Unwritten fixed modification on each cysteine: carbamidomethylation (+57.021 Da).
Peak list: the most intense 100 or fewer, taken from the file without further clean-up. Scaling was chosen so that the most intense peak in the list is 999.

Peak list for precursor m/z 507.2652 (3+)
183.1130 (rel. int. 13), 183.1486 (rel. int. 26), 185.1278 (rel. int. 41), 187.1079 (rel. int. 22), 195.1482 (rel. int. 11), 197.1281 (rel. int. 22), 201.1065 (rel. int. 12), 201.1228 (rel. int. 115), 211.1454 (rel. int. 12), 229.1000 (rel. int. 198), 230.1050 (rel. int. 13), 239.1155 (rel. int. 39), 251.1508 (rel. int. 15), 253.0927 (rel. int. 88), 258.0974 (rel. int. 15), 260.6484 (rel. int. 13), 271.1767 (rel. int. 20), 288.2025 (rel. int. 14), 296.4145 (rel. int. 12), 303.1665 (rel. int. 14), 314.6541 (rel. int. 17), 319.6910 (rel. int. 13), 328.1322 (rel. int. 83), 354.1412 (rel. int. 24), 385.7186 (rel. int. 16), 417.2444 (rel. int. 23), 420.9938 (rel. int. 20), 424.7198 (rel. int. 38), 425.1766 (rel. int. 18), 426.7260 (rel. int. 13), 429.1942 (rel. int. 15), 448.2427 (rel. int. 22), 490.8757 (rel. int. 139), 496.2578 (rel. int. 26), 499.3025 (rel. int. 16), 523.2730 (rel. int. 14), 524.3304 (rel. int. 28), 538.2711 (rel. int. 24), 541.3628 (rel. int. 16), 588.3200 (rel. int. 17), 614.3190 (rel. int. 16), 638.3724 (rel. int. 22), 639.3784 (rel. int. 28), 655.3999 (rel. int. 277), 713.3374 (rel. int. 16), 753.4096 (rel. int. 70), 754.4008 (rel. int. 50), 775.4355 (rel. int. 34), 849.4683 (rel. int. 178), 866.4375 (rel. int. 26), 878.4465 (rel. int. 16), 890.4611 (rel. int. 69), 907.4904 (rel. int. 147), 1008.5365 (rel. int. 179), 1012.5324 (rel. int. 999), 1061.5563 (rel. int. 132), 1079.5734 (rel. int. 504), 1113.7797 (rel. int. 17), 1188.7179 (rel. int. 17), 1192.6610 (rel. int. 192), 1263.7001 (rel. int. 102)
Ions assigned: nothing assigned
Putative IDs: no reliable match

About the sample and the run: The sample analysed here came from Homo sapiens. Recorded for this sample: strain: SupT1; material: Flag immunoprecipitate from cell lysate. Proteolysis: trypsin. MS instrument: Q Exactive. The peak lists were processed by MaxQuant, which moves fragments of known charge to their 1+ m/z.